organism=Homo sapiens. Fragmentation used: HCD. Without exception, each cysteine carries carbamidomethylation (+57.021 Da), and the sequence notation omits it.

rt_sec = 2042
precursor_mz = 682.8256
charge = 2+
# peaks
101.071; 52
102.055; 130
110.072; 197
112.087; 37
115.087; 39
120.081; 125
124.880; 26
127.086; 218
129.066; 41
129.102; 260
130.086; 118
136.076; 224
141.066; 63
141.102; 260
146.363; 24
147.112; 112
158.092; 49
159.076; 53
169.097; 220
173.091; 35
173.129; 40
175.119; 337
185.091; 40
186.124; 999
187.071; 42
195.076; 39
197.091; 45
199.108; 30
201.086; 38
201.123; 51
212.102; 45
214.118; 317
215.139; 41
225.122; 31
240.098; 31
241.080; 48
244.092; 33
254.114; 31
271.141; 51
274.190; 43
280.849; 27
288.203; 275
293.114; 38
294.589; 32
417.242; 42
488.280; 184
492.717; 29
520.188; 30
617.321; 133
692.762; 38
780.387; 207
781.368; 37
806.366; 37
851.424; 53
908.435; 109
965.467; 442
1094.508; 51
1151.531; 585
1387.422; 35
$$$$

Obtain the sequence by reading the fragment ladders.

The precursor, m/z 682.8256 with charge state 2+, has neutral mass 1363.637 Da.

The y-ion series, read from the C-terminus, with a start of 19.018 (water plus a proton):
y1 175.119: +156.101 = R
y2 288.203: +113.084 = L/I
y3 417.242: +129.039 = E
y4 488.280: +71.038 = A
y5 617.321: +129.041 = E
y6 780.387: +163.066 = Y
y7 851.424: +71.037 = A
y 965.467: +114.043 = tentatively N, or G + G
y 1094.508: +129.041 = E
y 1151.531: +57.023 = G
From the last y ion up to MH+: 213.11 = a gap that fits G + R, or N + V (order open)

b ions read from the N-terminal end; the starting point is a proton (1.007):
b2 214.118: +213.111 = a gap that fits G + R, or N + V (order open)
b3 271.141: +57.023 = G

Combined: <213.111>GE<114.043>AYEAELR. These steps give only the mass of each gap. Any L could be I.

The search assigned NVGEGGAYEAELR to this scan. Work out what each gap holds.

213.111 Da is NV, whose residues add up to 213.111.
114.043 Da is GG, whose residues add up to 114.043.
Its calculated mass is 1363.637 Da, and the precursor gives 1363.637.

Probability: 0.99
Peak identities:
101.071 int. GA-CO
102.055 imm E
112.087 imm R-NH3
129.066 int. GA
136.076 imm Y
158.092 y1-NH3
159.076 int. GE-CO
173.091 int. EA-CO
175.119 y1
186.124 a2
187.071 int. GE
197.091 b2-NH3
201.086 int. EA
214.118 b2
244.092 int. GEG
254.114 b3-NH3
271.141 b3
288.203 y2
293.114 int. YE
417.242 y3
488.280 y4
617.321 y5
780.387 y6
851.424 y7
965.467 y9
1094.508 y10
1151.531 y11